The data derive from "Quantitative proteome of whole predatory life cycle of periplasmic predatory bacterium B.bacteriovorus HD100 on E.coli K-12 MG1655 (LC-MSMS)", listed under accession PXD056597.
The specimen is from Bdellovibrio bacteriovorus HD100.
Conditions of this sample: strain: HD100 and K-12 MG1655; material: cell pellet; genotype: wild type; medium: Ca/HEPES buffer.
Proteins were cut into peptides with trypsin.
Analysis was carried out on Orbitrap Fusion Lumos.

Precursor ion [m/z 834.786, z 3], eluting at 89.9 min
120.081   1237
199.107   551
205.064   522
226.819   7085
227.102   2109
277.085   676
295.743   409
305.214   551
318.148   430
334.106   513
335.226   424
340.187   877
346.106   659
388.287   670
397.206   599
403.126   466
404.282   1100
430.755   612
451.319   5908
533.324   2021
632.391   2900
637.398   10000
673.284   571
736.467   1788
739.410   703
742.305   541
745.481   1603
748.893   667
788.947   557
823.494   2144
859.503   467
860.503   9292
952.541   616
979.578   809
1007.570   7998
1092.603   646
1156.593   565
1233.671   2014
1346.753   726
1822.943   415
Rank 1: [TMTpro]-VEVLDFPELGM[Oxidation]ESVWK[TMTpro] (99%)
Chemical formula: C103[13C]14H182N20[15N]4O33S
Calculated mass: 2501.3373 Da
Share of listed intensity explained: 81%
Bonds covered: 13 of 15
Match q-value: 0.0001
Neutral mass: 2501.336 Da
Explained peaks:
120.081,imm. F
199.107,int(PE-CO)
205.064,int(GM[Oxidation])
227.102,int(PE)
277.085,int(M[Oxidation]E)
305.214,whole tag
318.148,int(LGM[Oxidation])
334.106,int(GM[Oxidation]E)
340.187,int(PEL)
397.206,int(PELG)
404.282,b1
451.319,y1
533.324,b2
632.391,b3
637.398,y2
673.284,int(PELGM[Oxidation]E)
736.467,y3
745.481,b4
823.494,y4
860.503,b5
952.541,y5
979.578,a6
1007.570,b6
1092.603,y7-CH4SO
1156.593,y7
1233.671,b8
1346.753,b9